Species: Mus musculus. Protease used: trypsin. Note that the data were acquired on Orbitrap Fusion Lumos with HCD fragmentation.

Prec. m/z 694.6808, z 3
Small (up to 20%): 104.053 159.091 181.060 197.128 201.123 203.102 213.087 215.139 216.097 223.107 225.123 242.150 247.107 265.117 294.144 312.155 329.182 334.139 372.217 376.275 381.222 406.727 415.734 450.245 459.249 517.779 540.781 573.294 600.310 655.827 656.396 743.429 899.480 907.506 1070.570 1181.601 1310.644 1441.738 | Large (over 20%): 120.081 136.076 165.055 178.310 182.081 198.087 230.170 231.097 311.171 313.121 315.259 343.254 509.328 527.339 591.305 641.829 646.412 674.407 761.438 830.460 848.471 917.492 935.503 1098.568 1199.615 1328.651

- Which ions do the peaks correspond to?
  104.053 [imm(M)], 120.081 [imm(F)], 136.076 [imm(Y)], 182.081 [y1], 198.087 [int(QS-H2O)], 201.123 [int(SI)], 203.102 [int(TE-CO)], 213.087 [int(TE-H2O)], 216.097 [int(QS)], 230.170 [cleaved tag], 231.097 [int(TE)], 242.150 [int(LQ)], 247.107 [int(YT-H2O)], 265.117 [int(YT)], 311.171 [int(LQS-H2O)], 313.121 [y2], 315.259 [a1], 329.182 [int(LQS)], 343.254 [b1], 509.328 [b3-H2O], 527.339 [b3], 646.412 [a4], 656.396 [b4-H2O], 674.407 [b4], 743.429 [b5-H2O], 761.438 [b5], 830.460 [b6-H2O], 848.471 [b6], 907.506 [a7], 917.492 [b7-H2O], 935.503 [b7], 1070.570 [a8], 1098.568 [b8], 1181.601 [b9-H2O], 1199.615 [b9], 1310.644 [b10-H2O], 1328.651 [b10], 1441.738 [b11]

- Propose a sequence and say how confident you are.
  (+229.16)-LPSFSSSYTELQSIMY, 99%

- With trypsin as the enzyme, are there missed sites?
  No missed sites.

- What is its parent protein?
  Peroxisomal multifunctional enzyme type 2 (Hsd17b4, P51660), residues 331 to 346.

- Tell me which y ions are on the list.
  y1 and y2.